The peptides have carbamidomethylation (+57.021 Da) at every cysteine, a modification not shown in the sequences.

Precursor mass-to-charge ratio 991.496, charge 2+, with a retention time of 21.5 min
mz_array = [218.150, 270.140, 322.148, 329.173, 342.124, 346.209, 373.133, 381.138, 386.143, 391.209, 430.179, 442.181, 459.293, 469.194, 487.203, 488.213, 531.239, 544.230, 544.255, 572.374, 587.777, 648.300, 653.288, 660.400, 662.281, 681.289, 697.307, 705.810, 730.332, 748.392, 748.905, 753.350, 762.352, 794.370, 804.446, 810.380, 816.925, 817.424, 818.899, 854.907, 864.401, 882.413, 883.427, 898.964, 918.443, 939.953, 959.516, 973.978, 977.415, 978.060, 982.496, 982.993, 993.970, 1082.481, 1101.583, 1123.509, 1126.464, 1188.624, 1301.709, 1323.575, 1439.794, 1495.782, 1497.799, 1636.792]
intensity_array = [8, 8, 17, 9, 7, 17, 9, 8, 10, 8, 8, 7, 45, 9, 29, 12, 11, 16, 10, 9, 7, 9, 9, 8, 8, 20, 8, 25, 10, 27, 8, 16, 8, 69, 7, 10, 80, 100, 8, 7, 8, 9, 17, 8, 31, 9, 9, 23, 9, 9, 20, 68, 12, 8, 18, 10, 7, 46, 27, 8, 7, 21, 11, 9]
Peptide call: WYHGHISGGQAESLLQAK
Estimated probability: 99%
Formula: C89H132N26O26 | Monoisotopic mass: 1980.9806 Da | Intensity explained: 70% | Bonds covered: 13 of 17 | Source protein: Tyrosine-protein phosphatase non-receptor type 6 (Ptpn6, P29351) | Taxon: Mus musculus | Neutral mass: 1980.977 Da | Order not shown by the fragments: W1-Y2, G8-Q10, A11-E12
Ions assigned:
ion	m/z
y2	218.150
y3	346.209
y4	459.293
y5	572.374
y11	1101.583
y12	1188.624
y13	1301.709
y15	1495.782
y15^2	748.392
y16^2	816.925
b3	487.203
b4	544.230
b5	681.289
b6	794.370
b10	1123.509
b12	1323.575
b13^2	705.810
b14^2	762.352
b15	1636.792
b15^2	818.899
b17^2	918.443
b3-18	469.194
b12-18^2	653.288
b13-17^2	697.307
b14-18^2	753.350
b15-17^2	810.380
prec-18^2	982.496
prec-17^2	982.993
y16^2 iso1	817.424

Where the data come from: Sample species: Mus musculus. The study asks how macrophage metabolism and proteome are reprogrammed in two mouse models of beta-globin disorders: Berkeley sickle cell mice (Berk-ss) and beta-thalassemia mice (Hbbth3/+). Both are compared with background C57BL6/J mice. Spleen macrophages, liver macrophages and peripheral blood mononuclear cells were profiled by metabolomics and proteomics. Proteolysis: trypsin. For these measurements the instrument was timsTOF Pro 2.